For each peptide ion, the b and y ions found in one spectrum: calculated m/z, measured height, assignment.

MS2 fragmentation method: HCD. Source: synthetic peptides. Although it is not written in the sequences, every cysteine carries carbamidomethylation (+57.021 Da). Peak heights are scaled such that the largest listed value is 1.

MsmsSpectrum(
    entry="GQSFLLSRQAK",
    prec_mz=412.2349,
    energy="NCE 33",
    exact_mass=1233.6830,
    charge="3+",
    mz_array=[702.426,589.342,408.259,815.510,351.716,186.087,525.309,481.793,147.113,295.174,502.310,218.150,273.119,346.208,544.796,962.578],
    intensity_array=[1.000,0.870,0.630,0.550,0.480,0.400,0.370,0.270,0.240,0.130,0.100,0.080,0.030,0.030,0.030,0.010],
    annotation=["y6","y5","y7(2+)","y7","y6(2+)","b2","y9(2+)","y8(2+)","y1","y5(2+)","y4","y2","b3","y3","b10(2+)","y8"]
)

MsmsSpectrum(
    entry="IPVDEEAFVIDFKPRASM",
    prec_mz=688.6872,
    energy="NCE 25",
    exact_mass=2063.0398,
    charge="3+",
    mz_array=[689.376,877.925,927.459,975.985,561.281,211.144,951.472,418.726,820.411,532.781,836.445,901.430,1064.556,150.058,237.090,310.213,691.368,1000.499,476.239,755.890],
    intensity_array=[1.000,0.292,0.292,0.200,0.108,0.092,0.077,0.062,0.062,0.046,0.046,0.046,0.046,0.031,0.031,0.031,0.031,0.031,0.015,0.015],
    annotation=["y6","y15(2+)","y16(2+)","y17(2+)","y5","b2","y8","y7(2+)","y14(2+)","y9(2+)","y7","b8","y9","y1","y2","b3","y12(2+)","b9","y8(2+)","y13(2+)"]
)

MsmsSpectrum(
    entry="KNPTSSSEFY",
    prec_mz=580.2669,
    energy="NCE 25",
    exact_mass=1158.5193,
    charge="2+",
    mz_array=[831.384,182.081,978.453,329.150,917.389,416.196,489.730,702.342,243.145,441.246,615.310,528.278,719.288,632.256],
    intensity_array=[1.000,0.740,0.680,0.490,0.090,0.070,0.070,0.070,0.060,0.050,0.050,0.040,0.020,0.010],
    annotation=["b8","y1","b9","y2","y8","b8(2+)","b9(2+)","b7","b2","b4","b6","b5","y6","y5"]
)

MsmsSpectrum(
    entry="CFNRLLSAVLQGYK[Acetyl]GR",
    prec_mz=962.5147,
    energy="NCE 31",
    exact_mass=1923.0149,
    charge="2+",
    mz_array=[1120.611,1233.695,863.473,1346.779,175.119,1061.556,1033.579,578.250,1174.640,622.331,804.419,308.106,750.389,1302.699,891.451,1522.783],
    intensity_array=[1.000,0.540,0.520,0.500,0.460,0.440,0.430,0.330,0.330,0.300,0.160,0.150,0.150,0.150,0.140,0.130],
    annotation=["y10","y11","y7","y12","y1","b9","y9","b4","b10","y5","b6","b2","y6","b11","b7","b13"]
)

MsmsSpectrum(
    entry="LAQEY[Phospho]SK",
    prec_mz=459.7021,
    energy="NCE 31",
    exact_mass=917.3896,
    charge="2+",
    mz_array=[805.313,606.217,477.174,147.113,185.128,234.145,734.276,367.641,403.160],
    intensity_array=[1.000,0.710,0.650,0.540,0.460,0.180,0.100,0.080,0.080],
    annotation=["y6","y4","y3","y1","b2","y2","y5","y5(2+)","y6(2+)"]
)

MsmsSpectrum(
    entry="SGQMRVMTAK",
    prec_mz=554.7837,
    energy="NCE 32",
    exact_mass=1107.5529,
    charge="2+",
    mz_array=[147.113,962.455,218.150,891.418,790.370,319.198,659.329,560.261,836.448,450.238,482.757,511.268,145.061,273.119,446.212,549.307,705.408,964.507,330.168,395.689,280.634],
    intensity_array=[1.000,0.780,0.470,0.460,0.410,0.260,0.180,0.160,0.160,0.140,0.130,0.110,0.100,0.100,0.070,0.070,0.050,0.050,0.040,0.040,0.030],
    annotation=["y1","b9","y2","b8","b7","y3","b6","b5","y7","y4","y8(2+)","y9(2+)","b2","b3","b8(2+)","y5","y6","y8","b6(2+)","b7(2+)","b5(2+)"]
)

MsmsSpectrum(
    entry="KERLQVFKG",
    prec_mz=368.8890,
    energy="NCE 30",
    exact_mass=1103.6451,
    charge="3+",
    mz_array=[488.782,204.134,351.203,377.732,424.261,451.266,754.457,328.198,655.389,450.271,264.169,346.211],
    intensity_array=[1.000,0.545,0.273,0.182,0.182,0.151,0.151,0.121,0.121,0.091,0.061,0.061],
    annotation=["y8(2+)","y2","y3","b6(2+)","y7(2+)","b7(2+)","b6","b5(2+)","b5","y4","b4(2+)","y6(2+)"]
)

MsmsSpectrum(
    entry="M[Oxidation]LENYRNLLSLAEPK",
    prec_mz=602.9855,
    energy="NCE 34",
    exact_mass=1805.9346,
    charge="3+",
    mz_array=[244.166,644.361,773.915,147.113,709.394,261.127,444.245,469.213,557.329,757.445,830.457,390.169,937.420,373.208,525.755,652.372,1050.504,570.840,1417.780],
    intensity_array=[1.000,0.260,0.250,0.110,0.110,0.100,0.090,0.070,0.070,0.070,0.070,0.050,0.050,0.040,0.040,0.040,0.030,0.020,0.020],
    annotation=["y2","y6","y13(2+)","y1","y12(2+)","b2","y4","b7(2+)","y5","y7","y14(2+)","b3","b7","y3","b8(2+)","y11(2+)","b8","y10(2+)","y12"]
)

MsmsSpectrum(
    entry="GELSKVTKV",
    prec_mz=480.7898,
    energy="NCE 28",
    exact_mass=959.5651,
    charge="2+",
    mz_array=[187.071,661.424,387.758,774.508,715.398,246.181,614.351,300.155,574.392,347.229,446.297,118.086,843.493,387.187,422.250,452.279,515.282,331.216],
    intensity_array=[1.000,0.920,0.880,0.770,0.400,0.260,0.260,0.250,0.250,0.230,0.210,0.180,0.150,0.120,0.110,0.110,0.090,0.060],
    annotation=["b2","y6","y7(2+)","y7","b7","y2","b6","b3","y5","y3","y4","y1","b8","b4","b8(2+)","y8(2+)","b5","y6(2+)"]
)

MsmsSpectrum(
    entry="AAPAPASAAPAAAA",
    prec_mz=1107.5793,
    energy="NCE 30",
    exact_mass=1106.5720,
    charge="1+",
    mz_array=[637.330,566.293,471.256,311.171,708.367,240.134,400.219,876.457,408.224,965.505,542.293,797.415,947.495,805.420,479.261,868.452,1018.532,303.166],
    intensity_array=[1.000,0.900,0.740,0.640,0.470,0.440,0.310,0.290,0.190,0.180,0.170,0.150,0.140,0.130,0.110,0.100,0.090,0.080],
    annotation=["b8","b7","y6","b4","b9","b3","y5","b11","b5","y12","y7","y10","b12","b10","b6","y11","b13","y4"]
)

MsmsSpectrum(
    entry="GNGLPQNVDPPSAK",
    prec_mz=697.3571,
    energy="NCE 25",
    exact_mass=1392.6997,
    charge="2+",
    mz_array=[1052.537,526.772,499.287,229.093,342.177,895.427,614.314,827.426,439.230,172.072,583.314,713.383,955.484,402.235,780.400],
    intensity_array=[1.000,0.820,0.640,0.250,0.200,0.110,0.080,0.060,0.040,0.030,0.030,0.030,0.030,0.020,0.020],
    annotation=["y10","y10(2+)","y5","b3","b4","b9","y6","y8","b5","b2","y11(2+)","y7","y9","y4","b8"]
)